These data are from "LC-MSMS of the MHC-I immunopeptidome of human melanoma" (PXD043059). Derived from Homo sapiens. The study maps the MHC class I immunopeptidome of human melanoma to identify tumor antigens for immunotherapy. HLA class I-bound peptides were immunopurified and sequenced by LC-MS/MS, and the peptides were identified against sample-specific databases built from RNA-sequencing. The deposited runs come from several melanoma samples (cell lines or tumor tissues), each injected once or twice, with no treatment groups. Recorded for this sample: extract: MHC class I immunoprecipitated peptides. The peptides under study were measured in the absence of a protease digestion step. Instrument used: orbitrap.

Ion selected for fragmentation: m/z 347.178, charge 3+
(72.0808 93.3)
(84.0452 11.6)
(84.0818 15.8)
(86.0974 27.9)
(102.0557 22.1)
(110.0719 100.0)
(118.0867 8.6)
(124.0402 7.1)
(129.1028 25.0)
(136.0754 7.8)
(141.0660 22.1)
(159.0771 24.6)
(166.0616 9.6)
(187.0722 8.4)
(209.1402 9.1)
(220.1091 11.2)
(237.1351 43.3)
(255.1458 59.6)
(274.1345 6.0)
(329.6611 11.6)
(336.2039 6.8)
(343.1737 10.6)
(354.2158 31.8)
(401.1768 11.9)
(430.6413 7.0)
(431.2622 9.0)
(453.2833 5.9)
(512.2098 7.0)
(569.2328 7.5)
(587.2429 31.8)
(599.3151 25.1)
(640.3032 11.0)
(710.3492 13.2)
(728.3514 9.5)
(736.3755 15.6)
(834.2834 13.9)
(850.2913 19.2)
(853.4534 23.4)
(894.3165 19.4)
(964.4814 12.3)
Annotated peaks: 118.0867 y1, 255.1458 y2, 354.2158 y3, 453.2833 y4, 853.4534 y7, 187.0722 b2, 343.1737 b3, 587.2429 b5, 237.1351 y2-H2O, 336.2039 y3-H2O, 964.4814 y8-H2O, 569.2328 b5-H2O, 159.0771 a2, 401.1768 internal-RED, 72.0808 imm(V), 84.0452 imm(E-H2O), 102.0557 imm(E), 110.0719 imm(H)
Peptide candidates:
1. GEREDVVHV [99%]
Mods: none | Chemical formula: C43H70N14O16 | Matched intensity: 63% | Bonds covered: 6 of 8 | Neutral mass: 1038.512 Da | Residues the ladder does not order: G1-E2, E4-D5